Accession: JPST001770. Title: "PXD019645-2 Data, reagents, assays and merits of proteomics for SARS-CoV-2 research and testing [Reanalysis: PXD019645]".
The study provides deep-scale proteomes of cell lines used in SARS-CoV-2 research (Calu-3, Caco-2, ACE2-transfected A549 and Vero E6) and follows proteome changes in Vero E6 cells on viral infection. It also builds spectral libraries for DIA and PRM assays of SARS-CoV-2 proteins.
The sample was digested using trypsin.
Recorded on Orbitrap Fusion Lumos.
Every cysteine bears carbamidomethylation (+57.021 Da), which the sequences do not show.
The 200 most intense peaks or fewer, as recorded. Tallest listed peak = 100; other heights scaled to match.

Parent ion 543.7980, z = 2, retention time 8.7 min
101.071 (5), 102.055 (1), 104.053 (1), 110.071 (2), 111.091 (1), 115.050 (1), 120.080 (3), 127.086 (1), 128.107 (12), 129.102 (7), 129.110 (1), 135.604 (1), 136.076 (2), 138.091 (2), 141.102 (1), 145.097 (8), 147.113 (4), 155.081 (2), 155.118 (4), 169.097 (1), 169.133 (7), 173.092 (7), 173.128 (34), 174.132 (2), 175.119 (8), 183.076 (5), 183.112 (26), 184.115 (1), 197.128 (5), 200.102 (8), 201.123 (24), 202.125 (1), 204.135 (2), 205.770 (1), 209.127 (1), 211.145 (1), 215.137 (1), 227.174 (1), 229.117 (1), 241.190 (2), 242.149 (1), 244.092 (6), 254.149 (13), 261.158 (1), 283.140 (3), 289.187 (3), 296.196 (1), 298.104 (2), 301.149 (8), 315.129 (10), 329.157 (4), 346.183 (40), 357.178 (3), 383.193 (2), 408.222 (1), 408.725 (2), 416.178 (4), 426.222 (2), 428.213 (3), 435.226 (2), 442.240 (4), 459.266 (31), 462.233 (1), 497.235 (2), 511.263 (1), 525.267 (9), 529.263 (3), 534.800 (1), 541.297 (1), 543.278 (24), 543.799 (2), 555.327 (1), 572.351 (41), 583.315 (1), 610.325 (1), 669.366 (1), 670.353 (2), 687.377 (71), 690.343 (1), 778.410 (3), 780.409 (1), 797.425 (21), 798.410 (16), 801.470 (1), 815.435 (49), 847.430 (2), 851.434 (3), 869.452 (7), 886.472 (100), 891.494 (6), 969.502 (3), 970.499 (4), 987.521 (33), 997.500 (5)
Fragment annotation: 175.119 (y1 +R), 346.183 (y3 +GN), 459.266 (y4 +I), 572.351 (y5 +L), 687.377 (y6 +D), 815.435 (y7 +Q), 408.222 (y7 2+), 886.472 (y8 +A), 987.521 (y9 +T), 201.123 (b2 +VT), 329.157 (y3-NH3), 442.240 (y4-NH3), 555.327 (y5-NH3), 669.366 (y6-H2O), 670.353 (y6-NH3), 797.425 (y7-H2O), 798.410 (y7-NH3), 869.452 (y8-NH3), 435.226 (y8-NH3 2+), 969.502 (y9-H2O), 970.499 (y9-NH3), 183.112 (b2-H2O), 254.149 (b3-H2O), 383.193 (b4-NH3), 497.235 (b5-H2O), 173.128 (a2), 543.799 (prec 2+), 145.097 (internal-TA-CO), 155.081 (internal-TA-H2O), 173.092 (internal-TA), 200.102 (internal-AQ), 227.174 (internal-LI), 229.117 (internal-DL), 244.092 (internal-QD), 283.140 (internal-TAQ-H2O), 301.149 (internal-TAQ), 315.129 (internal-AQD), 357.178 (internal-QDL), 416.178 (internal-TAQD), 428.213 (internal-AQDL), 101.071 (immonium Q), 174.132 (a2 M+1), 184.115 (b2-H2O M+1), 202.125 (b2 M+1)
Shortlist:
#1 VTAQDLIGNR (99%)
Mods: none; Formula: C45H79N15O16; Calculated monoisotopic mass: 1085.5829 Da; Matched intensity: 81%; Backbone bonds with an ion: 8 of 9; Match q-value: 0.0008; Measured neutral mass: 1085.581 Da; Residues the ladder does not order: G8-N9